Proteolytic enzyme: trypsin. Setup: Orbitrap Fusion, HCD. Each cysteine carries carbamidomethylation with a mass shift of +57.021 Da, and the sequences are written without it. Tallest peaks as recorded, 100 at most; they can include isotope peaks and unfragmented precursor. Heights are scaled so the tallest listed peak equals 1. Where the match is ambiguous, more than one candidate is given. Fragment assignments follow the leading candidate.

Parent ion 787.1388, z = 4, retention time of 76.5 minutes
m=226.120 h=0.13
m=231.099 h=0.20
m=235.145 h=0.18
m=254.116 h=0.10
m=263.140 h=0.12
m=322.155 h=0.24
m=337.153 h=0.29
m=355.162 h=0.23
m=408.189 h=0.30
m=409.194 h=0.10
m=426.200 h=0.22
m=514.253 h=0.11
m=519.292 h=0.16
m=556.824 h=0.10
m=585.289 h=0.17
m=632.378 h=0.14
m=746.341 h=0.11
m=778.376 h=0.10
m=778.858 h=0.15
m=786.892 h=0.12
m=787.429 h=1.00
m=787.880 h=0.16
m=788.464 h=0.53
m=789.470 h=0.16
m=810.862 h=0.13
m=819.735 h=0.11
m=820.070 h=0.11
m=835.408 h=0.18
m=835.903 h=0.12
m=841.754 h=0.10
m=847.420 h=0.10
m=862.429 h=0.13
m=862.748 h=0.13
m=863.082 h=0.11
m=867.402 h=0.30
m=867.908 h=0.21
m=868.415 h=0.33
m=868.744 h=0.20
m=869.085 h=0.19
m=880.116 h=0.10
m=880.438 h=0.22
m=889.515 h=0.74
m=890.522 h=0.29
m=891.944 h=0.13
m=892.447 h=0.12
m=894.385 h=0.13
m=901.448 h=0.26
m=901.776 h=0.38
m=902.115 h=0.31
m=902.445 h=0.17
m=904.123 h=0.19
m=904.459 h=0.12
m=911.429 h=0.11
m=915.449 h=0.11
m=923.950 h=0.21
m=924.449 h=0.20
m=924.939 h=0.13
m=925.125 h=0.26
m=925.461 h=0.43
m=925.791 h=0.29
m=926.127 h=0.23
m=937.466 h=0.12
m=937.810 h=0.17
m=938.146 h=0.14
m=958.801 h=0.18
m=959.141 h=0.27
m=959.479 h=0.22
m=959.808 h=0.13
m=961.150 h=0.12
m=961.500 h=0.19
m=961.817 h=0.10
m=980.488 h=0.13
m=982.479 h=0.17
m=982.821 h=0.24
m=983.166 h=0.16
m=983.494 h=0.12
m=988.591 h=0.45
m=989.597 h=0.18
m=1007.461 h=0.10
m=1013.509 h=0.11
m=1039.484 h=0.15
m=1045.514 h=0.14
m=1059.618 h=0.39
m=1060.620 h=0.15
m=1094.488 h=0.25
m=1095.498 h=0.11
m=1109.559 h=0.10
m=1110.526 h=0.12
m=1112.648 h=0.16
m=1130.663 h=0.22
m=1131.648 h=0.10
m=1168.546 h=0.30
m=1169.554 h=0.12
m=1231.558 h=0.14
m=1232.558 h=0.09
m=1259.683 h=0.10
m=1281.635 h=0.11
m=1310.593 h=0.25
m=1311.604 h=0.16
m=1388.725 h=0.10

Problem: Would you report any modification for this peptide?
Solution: Modified: yes (oxidation on M16 and oxidation on M26).

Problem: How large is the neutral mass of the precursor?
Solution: 3144.526 Da, which is the difference m/z − 1.00728 multiplied by 4.

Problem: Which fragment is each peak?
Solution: 322.155: y2, 894.385: y7, 1007.461: y8, 1094.488: y9, 1231.558: y10, 746.341: y12++, 810.862: y13++, 867.402: y14++, 923.950: y15++, 980.488: y16++, 868.415: y21+++, 925.125: y23+++, 958.801: y24+++, 982.479: y25+++, 901.448: b16++, 778.858: y13-CH4SO++, 835.408: y14-CH4SO++, 891.944: y15-CH4SO++, 915.449: y15-NH3++, 254.116: b3-H2O, 355.162: b4-H2O, 426.200: b5-H2O, 911.429: b9-H2O, 1168.546: b11-H2O, 1281.635: b12-H2O, 835.903: y14-CH4SO++ M+1, 867.908: y14++ M+1, 868.744: y21+++ M+1, 869.085: y21+++ M+2, 892.447: y15-CH4SO++ M+1, 924.449: y15++ M+1, 925.461: y23+++ M+1, 925.791: y23+++ M+2, 926.127: y23+++ M+3, 959.141: y24+++ M+1, 959.479: y24+++ M+2, 959.808: y24+++ M+3, 982.821: y25+++ M+1, 1095.498: y9 M+1, 1169.554: b11-H2O M+1, 1232.558: y10 M+1

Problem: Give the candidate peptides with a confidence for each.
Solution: EAATAVEQEKEILLEM(ox)IHSIQNSQDM(ox)R, very high, 99%

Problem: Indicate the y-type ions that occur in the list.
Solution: y2, y7, y8, y9, y10, y12, y13, y14, y15, y16, y21, y23, y24 and y25.